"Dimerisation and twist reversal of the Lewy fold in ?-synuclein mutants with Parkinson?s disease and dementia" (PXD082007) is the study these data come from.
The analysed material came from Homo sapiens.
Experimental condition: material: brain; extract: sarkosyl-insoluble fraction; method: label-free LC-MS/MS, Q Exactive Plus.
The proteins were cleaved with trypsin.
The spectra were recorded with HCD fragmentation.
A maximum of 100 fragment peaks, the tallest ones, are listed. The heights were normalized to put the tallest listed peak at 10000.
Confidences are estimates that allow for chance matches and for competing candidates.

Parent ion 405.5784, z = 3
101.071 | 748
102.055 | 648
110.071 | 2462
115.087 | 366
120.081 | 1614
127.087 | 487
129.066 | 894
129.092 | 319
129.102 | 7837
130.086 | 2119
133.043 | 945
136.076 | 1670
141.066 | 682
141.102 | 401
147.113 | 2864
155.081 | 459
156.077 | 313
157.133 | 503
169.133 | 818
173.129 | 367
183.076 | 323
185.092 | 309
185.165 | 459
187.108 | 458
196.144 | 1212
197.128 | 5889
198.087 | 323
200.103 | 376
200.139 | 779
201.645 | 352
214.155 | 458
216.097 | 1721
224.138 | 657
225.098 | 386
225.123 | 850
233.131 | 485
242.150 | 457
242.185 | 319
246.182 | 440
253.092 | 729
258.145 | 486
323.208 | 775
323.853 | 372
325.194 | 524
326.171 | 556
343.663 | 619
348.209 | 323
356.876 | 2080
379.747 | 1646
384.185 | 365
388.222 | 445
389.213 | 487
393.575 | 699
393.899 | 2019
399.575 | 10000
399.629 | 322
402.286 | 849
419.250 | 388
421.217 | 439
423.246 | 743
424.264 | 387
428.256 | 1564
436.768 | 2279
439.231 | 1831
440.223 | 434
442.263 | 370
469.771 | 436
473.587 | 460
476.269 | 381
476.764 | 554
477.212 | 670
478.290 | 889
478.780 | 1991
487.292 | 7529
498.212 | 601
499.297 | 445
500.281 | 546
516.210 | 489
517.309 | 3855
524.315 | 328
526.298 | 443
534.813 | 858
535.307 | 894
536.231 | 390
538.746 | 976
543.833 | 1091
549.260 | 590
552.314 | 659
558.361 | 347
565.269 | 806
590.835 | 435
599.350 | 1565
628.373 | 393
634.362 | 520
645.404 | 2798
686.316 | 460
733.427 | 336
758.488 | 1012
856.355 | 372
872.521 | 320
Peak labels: 101.071 a1, 129.102 y1-H2O, 130.086 y1-NH3, 147.113 y1, 198.087 int TN-H2O, 201.645 y3 2+, 214.155 a2, 216.097 int TN, 224.138 b2-H2O, 225.123 b2-NH3, 242.150 b2, 242.185 int LK, 246.182 y2, 323.208 y5 2+, 326.171 b3-NH3, 379.747 y6 2+, 399.575 precursor-H2O 3+, 402.286 y3, 428.256 y7-NH3 2+, 436.768 y7 2+, 439.231 b4-H2O, 442.263 int LTNL, 476.269 b8-H2O 2+, 476.764 b8-NH3 2+, 478.290 y8-H2O 2+, 478.780 y8-NH3 2+, 487.292 y8 2+, 499.297 y4-H2O, 500.281 y4-NH3, 517.309 y4, 526.298 b9-NH3 2+, 534.813 b9 2+, 543.833 y9 2+, 552.314 b5-H2O, 628.373 y5-NH3, 645.404 y5, 758.488 y6
Possible identities:
* QLTNLKDRVK, probability 0.99
PTMs: none; Elemental formula: C52H95N17O16; Theoretical neutral mass: 1213.7143 Da; Error: -0.7 ppm; Cleavages seen: 9 of 9; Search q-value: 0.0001; From protein: ERC protein 2 (ERC2, O15083); Location: 561-570; Neutral mass: 1213.713 Da; Stretches of unproven order: none